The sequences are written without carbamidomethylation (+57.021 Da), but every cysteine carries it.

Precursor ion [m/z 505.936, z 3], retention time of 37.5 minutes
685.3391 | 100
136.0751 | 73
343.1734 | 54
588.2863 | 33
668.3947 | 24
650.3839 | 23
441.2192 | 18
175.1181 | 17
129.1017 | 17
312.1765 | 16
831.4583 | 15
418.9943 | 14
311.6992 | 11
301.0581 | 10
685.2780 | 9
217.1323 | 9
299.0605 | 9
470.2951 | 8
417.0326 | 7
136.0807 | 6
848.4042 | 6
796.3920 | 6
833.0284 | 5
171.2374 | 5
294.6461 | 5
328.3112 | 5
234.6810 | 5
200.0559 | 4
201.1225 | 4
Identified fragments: y5 at 685.3391; Imm-Y at 136.0751; y5++ at 343.1734; y4 at 588.2863; b6 at 668.3947; b6-H2O at 650.3839; y3 at 441.2192; y1 at 175.1181; y2 at 312.1765; b7 at 831.4583; b4 at 470.2951; y6 at 848.4042; y4++ at 294.6461
Putative IDs:
- KLDLPTYPFEHR (0.99)
PTMs: none; Monoisotopic mass: 1514.7882 Da; Share of listed intensity explained: 76%; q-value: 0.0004; Protein: Polyketide synthase (pks, Q3L885); Location: 879-890; Organism: Mycolicibacterium smegmatis; Measured neutral mass: 1514.786 Da; Order not shown by the fragments: K1-L4, P5-T6

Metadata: Sample from Mycolicibacterium smegmatis. Proteins were digested with trypsin. For these measurements the instrument was Orbitrap Fusion Lumos and fragmentation was done by HCD.